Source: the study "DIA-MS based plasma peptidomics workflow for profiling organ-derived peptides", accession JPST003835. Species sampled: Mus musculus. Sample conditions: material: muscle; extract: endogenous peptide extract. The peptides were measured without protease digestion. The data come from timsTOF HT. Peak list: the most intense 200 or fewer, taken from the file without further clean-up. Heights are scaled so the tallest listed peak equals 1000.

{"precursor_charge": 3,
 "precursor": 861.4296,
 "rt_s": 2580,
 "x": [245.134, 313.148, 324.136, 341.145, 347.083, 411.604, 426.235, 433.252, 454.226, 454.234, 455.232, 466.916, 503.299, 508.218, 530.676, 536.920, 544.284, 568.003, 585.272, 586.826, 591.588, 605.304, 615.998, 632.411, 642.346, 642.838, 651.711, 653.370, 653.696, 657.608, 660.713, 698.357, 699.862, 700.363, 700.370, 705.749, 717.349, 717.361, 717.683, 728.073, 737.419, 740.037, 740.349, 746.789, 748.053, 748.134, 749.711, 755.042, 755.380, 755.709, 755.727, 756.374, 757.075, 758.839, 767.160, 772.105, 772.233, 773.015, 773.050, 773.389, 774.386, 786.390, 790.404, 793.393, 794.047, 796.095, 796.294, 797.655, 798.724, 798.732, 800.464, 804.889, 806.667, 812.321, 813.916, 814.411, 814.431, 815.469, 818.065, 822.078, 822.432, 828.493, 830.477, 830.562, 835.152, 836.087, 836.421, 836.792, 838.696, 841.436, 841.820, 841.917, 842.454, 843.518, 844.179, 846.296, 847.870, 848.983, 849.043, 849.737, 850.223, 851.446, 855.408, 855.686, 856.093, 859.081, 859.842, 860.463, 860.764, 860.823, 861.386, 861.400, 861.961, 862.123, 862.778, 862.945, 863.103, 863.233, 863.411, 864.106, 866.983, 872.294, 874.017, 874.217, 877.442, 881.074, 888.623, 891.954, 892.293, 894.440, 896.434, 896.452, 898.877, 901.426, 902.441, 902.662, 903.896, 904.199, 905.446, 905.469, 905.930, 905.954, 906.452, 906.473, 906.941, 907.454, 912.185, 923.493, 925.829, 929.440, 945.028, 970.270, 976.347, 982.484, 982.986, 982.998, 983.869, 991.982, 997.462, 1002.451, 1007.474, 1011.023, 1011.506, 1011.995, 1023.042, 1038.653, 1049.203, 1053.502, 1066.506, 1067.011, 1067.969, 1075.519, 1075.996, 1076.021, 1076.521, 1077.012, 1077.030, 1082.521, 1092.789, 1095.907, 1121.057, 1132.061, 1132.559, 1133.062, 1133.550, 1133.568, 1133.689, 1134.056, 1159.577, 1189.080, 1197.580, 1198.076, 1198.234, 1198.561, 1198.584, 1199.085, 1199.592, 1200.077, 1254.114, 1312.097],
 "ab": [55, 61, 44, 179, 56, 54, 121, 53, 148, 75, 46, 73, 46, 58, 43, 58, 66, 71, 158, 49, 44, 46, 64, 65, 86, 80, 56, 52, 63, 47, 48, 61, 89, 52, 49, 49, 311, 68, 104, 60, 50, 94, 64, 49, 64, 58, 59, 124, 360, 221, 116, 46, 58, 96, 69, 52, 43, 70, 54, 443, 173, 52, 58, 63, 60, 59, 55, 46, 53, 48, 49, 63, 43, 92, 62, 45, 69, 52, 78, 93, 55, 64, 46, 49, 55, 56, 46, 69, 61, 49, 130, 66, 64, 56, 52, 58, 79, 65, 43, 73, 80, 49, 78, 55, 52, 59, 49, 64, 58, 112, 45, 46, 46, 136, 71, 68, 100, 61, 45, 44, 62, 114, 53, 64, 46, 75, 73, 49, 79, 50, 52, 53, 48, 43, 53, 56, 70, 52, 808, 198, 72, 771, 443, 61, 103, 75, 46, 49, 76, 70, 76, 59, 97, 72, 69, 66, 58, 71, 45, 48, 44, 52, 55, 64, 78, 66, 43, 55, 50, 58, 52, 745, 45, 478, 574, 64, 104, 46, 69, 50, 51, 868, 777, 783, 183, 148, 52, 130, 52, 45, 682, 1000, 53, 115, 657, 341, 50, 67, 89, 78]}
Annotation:
433.252  y4
773.389  y8
841.917  y16++
503.299  b4
642.346  b10++
699.862  b11++ +D
905.446  b15++
982.484  b17++ +PG
1075.519  b19++ +GE
1132.061  b20++ +L
1197.580  b21++ +M
1254.114  b22++ +L
544.284  y5-H2O
755.380  y8-H2O
896.452  b15-H2O++
1066.506  b19-H2O++
1189.080  b21-NH3++
341.145  internal PGGE
454.226  internal PGGEL
585.272  internal PGGELM
455.232  internal PGGEL isotope
700.363  b11++ isotope
774.386  y8 isotope
905.954  b15++ isotope
906.452  b15++ 2nd isotope
982.986  b17++ isotope
1067.011  b19-H2O++ isotope
1076.021  b19++ isotope
1076.521  b19++ 2nd isotope
1077.030  b19++ 3rd isotope
1132.559  b20++ isotope
1133.062  b20++ 2nd isotope
1133.568  b20++ 3rd isotope
1198.076  b21++ isotope
1198.584  b21++ 2nd isotope
1199.085  b21++ 3rd isotope
Best candidate: KNIFSFYLNRDPEGQPGGELMLG, probability 90%
Mods: none; Theoretical neutral mass: 2581.2635 Da; Order not fixed by the main ion series: K1-F4, S5-Y7, L8-R10, P12-Q15, P16-G17, G18-E19